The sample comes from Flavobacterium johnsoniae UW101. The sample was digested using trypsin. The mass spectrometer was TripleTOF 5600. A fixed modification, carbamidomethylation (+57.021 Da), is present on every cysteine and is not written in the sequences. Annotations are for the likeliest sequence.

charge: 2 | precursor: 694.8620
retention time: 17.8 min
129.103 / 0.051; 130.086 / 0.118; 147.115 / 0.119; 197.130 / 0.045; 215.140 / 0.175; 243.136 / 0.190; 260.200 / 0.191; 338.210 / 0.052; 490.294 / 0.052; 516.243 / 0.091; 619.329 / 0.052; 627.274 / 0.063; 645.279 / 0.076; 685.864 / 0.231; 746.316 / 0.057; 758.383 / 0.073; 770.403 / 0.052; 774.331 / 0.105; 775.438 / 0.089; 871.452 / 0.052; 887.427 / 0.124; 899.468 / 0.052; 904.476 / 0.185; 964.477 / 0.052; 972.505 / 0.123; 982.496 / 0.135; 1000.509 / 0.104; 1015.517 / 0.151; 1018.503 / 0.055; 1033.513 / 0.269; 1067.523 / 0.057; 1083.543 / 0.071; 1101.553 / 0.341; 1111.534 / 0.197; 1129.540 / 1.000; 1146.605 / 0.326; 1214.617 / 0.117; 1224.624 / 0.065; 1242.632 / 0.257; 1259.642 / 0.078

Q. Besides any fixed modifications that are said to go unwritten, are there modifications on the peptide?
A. No, there is none to report.

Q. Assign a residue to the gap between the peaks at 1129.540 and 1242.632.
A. That is a gap of 113.092, so it matches leucine or isoleucine (L/I) (residue mass 113.084).

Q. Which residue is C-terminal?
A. K, that is, lysine.

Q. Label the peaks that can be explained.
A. 147.115 (y1 +K), 260.200 (y2 +I), 490.294 (y4 +TE), 619.329 (y5 +E), 775.438 (y6 +R), 904.476 (y7 +E), 1033.513 (y8 +E), 1146.605 (y9 +I), 243.136 (b2 +EL), 770.403 (b6), 899.468 (b7 +E), 1000.509 (b8 +T), 1129.540 (b9 +E), 1242.632 (b10 +I), 129.103 (y1-18), 130.086 (y1-17), 758.383 (y6-17), 887.427 (y7-17), 1015.517 (y8-18), 338.210 (b3-18), 982.496 (b8-18), 1111.534 (b9-18), 1224.624 (b10-18), 215.140 (a2), 871.452 (a7), 972.505 (a8), 1101.553 (a9), 685.864 (parent-18^2), 516.243 (internal-ERET)

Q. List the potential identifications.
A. ELIEERETEIK - confident, 99%

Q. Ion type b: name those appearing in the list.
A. b2, b6, b7, b8, b9 and b10.

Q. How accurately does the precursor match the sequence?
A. A theoretical m/z of 694.8670 puts the error at -7.2 ppm.